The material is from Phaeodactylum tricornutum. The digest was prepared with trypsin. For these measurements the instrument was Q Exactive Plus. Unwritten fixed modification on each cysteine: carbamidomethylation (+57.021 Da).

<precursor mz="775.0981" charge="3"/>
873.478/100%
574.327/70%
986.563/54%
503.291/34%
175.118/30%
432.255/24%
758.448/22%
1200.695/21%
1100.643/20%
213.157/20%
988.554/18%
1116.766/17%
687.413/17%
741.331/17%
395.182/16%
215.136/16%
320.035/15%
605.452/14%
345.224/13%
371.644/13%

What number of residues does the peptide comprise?
Number of residues: 23.

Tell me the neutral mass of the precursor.
From (m/z − 1.00728) × 3 we get 2322.272 Da.

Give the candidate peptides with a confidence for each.
VLSEQDPALGLTILDALAASGLR [0.99]

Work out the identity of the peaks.
- 175.12: y1+
- 213.16: b2+
- 215.14: int(LT)
- 345.22: y3+
- 432.26: y4+
- 503.29: y5+
- 574.33: y6+
- 687.41: y7+
- 758.45: y8+
- 873.48: y9+
- 986.56: y10+
- 1200.70: y12+